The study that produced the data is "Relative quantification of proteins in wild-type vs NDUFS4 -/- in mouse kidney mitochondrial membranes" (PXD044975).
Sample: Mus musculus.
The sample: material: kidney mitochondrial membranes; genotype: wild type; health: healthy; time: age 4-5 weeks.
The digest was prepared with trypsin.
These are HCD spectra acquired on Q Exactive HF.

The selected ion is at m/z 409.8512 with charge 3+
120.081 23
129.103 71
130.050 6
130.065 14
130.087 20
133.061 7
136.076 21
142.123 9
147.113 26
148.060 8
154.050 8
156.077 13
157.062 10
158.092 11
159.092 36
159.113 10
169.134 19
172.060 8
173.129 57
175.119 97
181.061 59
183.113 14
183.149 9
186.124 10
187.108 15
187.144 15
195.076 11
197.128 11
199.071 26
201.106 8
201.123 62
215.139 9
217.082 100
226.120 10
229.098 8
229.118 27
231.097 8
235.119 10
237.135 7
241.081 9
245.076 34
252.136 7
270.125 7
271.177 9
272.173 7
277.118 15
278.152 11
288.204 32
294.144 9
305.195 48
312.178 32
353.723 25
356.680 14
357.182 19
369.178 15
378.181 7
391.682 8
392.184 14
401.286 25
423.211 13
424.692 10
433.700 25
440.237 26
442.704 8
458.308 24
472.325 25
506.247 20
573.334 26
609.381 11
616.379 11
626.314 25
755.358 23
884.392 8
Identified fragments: {"y1": 175.119, "y2": 312.178, "y3": 440.237, "y4": 626.314, "y5": 755.358, "y5²⁺": 378.181, "y6": 884.392, "y6²⁺": 442.704, "b2": 245.076, "y1-NH3": 158.092, "y3-NH3": 423.211, "y5-H2O²⁺": 369.178, "y6-H2O²⁺": 433.700, "a2": 217.082, "Imm-W": 159.092}
Best candidate: DEVEEWQHR, secure
Modifications: none; Monoisotopic mass: 1226.5316 Da; Precursor mass error: +0.1 ppm; Share of listed intensity explained: 31%; Cleavages seen: 7 of 8; Protein: Ezrin (Ezr, P26040); Location: 440-448; Species: Mus musculus; Measured neutral mass: 1226.532 Da; Specificity: one end was not made by the enzyme; Order not shown by the fragments: D1-E2